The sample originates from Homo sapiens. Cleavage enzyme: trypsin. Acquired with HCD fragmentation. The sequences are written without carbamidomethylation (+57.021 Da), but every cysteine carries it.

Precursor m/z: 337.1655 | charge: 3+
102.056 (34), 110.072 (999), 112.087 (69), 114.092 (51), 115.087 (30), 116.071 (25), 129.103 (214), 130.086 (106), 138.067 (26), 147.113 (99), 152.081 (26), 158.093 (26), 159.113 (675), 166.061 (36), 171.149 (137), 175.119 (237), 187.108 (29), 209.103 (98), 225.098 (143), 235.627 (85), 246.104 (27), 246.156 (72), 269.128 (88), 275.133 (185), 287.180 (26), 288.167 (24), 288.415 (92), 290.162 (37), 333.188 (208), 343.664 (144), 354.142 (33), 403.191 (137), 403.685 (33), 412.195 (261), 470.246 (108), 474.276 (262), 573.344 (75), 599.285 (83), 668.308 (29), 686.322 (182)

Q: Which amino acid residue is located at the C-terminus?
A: It is arginine (R).

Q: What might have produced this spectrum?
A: SVHSEHSAR
Confidence in the match: almost certain, 99%

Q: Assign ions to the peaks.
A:
102.056  E immonium
110.072  H immonium
112.087  R-NH3 immonium
158.093  y1-NH3
159.113  a2
175.119  y1
187.108  b2
225.098  internal HS
235.627  y4²⁺
246.156  y2
275.133  y7³⁺
333.188  y3
343.664  y6²⁺
354.142  internal HSE
403.191  y7-H2O²⁺
403.685  y7-NH3²⁺
412.195  y7²⁺
470.246  y4
599.285  y5
668.308  y6-H2O
686.322  y6